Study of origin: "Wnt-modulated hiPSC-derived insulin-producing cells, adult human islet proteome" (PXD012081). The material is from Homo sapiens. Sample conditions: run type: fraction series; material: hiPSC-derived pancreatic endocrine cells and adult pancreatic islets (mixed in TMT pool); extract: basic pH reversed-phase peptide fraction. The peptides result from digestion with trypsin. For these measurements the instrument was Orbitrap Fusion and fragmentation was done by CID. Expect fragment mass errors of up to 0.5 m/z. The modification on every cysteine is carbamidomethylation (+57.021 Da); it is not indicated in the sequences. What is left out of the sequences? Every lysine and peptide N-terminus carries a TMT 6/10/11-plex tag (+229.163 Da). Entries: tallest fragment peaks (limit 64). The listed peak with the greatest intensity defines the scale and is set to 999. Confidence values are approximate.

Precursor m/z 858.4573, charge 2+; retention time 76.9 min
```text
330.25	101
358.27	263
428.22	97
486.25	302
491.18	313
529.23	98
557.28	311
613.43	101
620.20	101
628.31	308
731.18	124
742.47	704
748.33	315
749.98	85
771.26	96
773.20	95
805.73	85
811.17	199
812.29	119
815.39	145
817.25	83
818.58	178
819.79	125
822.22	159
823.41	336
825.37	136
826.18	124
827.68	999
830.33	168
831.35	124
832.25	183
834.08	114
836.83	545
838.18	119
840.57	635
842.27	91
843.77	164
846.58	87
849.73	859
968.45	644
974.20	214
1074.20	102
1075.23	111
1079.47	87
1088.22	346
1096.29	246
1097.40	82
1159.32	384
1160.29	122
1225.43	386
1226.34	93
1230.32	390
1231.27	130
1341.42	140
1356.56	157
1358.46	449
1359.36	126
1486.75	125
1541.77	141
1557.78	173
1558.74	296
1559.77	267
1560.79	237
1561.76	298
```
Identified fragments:
- a1, 330.25
- b1, 358.27
- b2, 486.25
- y4, 491.18
- a3, 529.23
- b3, 557.28
- y5, 620.20
- b4, 628.31
- y6-NH3, 731.18
- b5, 742.47
- y6, 748.33
- precursor-H2O^2+, 849.73
- b7, 968.45
- y8, 974.20
- b8-NH3, 1079.47
- y9, 1088.22
- y10, 1159.32
- y10 isotope, 1160.29
- b9, 1225.43
- b9 isotope, 1226.34
- y11, 1230.32
- y11 isotope, 1231.27
- b10, 1356.56
- y12, 1358.46
- y12 isotope, 1359.36
- b12, 1541.77
Suggested sequence: QQAANLIQEMGQR 99%
PTMs: only the fixed ones
Elemental formula: C68[13C]4H123N22[15N]O23S
Theoretical neutral mass: 1714.8987 Da
Cleavages seen: 10 of 12
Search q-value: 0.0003
Protein match: Cyclin-T2 (CCNT2, O60583)
Residues: 38-50
Neutral mass: 1714.900 Da